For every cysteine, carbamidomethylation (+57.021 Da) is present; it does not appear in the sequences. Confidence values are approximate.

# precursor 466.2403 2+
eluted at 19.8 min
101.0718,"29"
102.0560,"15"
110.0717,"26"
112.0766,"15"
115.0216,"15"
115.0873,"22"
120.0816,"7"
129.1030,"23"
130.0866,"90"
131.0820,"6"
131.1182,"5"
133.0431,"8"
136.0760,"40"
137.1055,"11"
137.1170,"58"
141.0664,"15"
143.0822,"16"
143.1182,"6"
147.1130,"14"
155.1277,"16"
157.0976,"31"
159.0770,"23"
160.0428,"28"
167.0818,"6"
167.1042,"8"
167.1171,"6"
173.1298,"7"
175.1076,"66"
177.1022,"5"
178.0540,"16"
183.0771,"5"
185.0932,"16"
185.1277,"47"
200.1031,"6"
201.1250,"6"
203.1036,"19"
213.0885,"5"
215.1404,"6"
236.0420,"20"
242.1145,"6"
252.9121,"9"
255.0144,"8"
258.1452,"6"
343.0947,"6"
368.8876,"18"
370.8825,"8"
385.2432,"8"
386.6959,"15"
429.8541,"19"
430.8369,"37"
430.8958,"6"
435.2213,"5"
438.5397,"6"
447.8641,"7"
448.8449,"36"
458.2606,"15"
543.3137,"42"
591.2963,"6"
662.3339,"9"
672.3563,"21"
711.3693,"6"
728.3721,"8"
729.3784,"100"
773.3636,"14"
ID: TTGEGTSLR(+10) (secure, 99%)
Modifications: a heavy SILAC label on R9 | Molecular formula: C30[13C]6H64N8[15N]4O16 | Error: +1.6 ppm | Matched intensity: 30% | Bond coverage: 5 of 8 | Observed mass: 930.466 Da | Order taken from the database: G5-T6, S7-L8
Peak assignments: 102.0560 Imm-E, 167.1171 y1-H2O, 175.1076 a2, 185.0932 b2-H2O, 185.1277 y1, 203.1036 b2, 242.1145 b3-H2O, 385.2432 y3, 543.3137 y5, 672.3563 y6, 711.3693 y7-H2O, 729.3784 y7

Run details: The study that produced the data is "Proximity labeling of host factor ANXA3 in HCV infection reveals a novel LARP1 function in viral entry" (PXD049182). The protease here was trypsin. Precursors were fragmented using HCD; instrument: Q Exactive.